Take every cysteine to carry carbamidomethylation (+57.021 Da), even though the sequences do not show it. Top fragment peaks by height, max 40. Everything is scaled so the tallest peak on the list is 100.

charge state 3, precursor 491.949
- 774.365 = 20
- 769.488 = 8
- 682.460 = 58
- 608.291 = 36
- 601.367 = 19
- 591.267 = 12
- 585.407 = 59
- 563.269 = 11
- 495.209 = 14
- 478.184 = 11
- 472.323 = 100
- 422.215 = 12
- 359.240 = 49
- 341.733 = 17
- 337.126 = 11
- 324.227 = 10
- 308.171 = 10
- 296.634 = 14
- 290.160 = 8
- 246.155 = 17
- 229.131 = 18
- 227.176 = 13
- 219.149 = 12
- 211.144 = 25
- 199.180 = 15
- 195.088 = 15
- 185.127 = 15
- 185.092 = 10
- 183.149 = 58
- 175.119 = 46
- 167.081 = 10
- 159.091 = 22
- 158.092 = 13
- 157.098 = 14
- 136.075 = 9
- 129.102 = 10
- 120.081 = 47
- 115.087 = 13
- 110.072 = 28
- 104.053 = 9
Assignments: 175.119 = y1, 246.155 = y2, 359.240 = y3, 472.323 = y4, 585.407 = y5, 682.460 = y6, 341.733 = y6^2, 769.488 = y7, 495.209 = b4, 608.291 = b5, 158.092 = y1-17, 229.131 = y2-17, 478.184 = b4-17, 591.267 = b5-17, 774.365 = b7-18, 157.098 = int PS-28, 167.081 = int PS-18, 183.149 = int LP-28, 185.092 = int PS, 185.127 = int LA, 195.088 = int HG, 199.180 = int LL-28, 211.144 = int LP, 227.176 = int LL, 308.171 = int HGL, 324.227 = int PLL, 422.215 = int NHGL, 110.072 = immonium H, 159.091 = immonium W
Best match: WNHGLPSPLLLAR (99%)
Calculated monoisotopic mass: 1472.8252 Da
Explained intensity: 82%
Cleavages seen: 9 of 12
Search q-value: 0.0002
Source protein: TATA box-binding protein-associated factor RNA polymerase I subunit C (TAF1C, Q15572)
Position in protein: 480-492
Measured neutral mass: 1472.825 Da
Residues the ladder does not order: W1-G4

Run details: In terms of species, the sample is from Homo sapiens. Experimental condition: strain: HEK293T; material: nuclear extract pull-down; extract: mononucleosome pull-down, in-gel digest; bait: H2AK119ub1 mononucleosome and unmodified H2A mononucleosome mixed. Digestion enzyme: trypsin. Fragment spectra were generated by HCD and measured on Q Exactive.